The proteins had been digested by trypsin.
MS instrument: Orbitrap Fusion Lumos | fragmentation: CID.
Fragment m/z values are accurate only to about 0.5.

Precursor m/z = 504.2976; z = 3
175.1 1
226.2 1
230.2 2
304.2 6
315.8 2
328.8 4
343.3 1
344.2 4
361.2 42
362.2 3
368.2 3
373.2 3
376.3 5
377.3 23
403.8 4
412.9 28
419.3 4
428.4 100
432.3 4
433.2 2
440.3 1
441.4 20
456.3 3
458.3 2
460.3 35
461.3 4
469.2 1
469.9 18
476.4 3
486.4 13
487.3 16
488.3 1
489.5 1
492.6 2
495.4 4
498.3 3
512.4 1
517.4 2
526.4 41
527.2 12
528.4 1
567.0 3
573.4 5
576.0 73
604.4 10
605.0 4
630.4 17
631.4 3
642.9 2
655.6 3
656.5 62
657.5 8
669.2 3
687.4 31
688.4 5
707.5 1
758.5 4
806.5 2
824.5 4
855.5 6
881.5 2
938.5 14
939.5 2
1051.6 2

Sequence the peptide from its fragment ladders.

Taking the precursor at m/z 504.2976 with its charge of 3+, we get a neutral mass of 1509.871 Da.

y-ion ladder, read starting at the C-terminus, from H2O plus a proton (19.018):
y1 175.1: +156.1 = R
y2 304.2: +129.1 = E
y3 361.2: +57.0 = G
y4 460.3: +99.1 = V
y5 573.4: +113.1 = L/I
y6 630.4: +57.0 = G
y7 687.4: +57.0 = G
y8 758.5: +71.1 = A
y9 855.5: +97.0 = P
From the end of the y ladder to the whole peptide (MH+): 655.4 = residues left unassigned

In the b series, reading runs from the N-terminus and begins at a proton (1.007):
b2 456.3: +455.3 = possibly E + P, or L/I + L/I, after taking off the terminal +229.16 (order not shown)
b4 656.5: +200.2 = possibly A + E, or L/I + S, or T + V (order not shown)
b6 824.5: +168.0 = possibly A + P (order not shown)
b7 881.5: +57.0 = G
b8 938.5: +57.0 = G
b9 1051.6: +113.1 = L/I

Partial sequence: [gap 455.3][gap 200.2]PAGGLVGER. Any L could be I.

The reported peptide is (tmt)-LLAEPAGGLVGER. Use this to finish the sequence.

(tmt)-LL weighs 455.331, for the gap of 455.3.
AE weighs 200.080, for the gap of 200.2.
The whole peptide comes to 1509.872 Da, against 1509.871 measured.

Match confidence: 0.99
Annotated peaks: y1+ = 175.1, y2+ = 304.2, y3+ = 361.2, y4+ = 460.3, y5+ = 573.4, y6+ = 630.4, y7+ = 687.4, y8+ = 758.5, y9+ = 855.5, b2+ = 456.3, b4+ = 656.5, b5++ = 377.3, b6+ = 824.5, b6++ = 412.9, b7+ = 881.5, b7++ = 441.4, b8+ = 938.5, b8++ = 469.9, b9+ = 1051.6, b9++ = 526.4, b10++ = 576.0, b11++ = 604.4, b6-H2O++ = 403.8, b7-H2O++ = 432.3, b9-H2O++ = 517.4, b10-H2O++ = 567.0, a2+ or y9++ = 428.4, y3+ M+1 = 362.2, y4+ M+1 = 461.3, y6+ M+1 = 631.4, b4+ M+1 = 657.5, y7+ M+1 = 688.4, b8+ M+1 = 939.5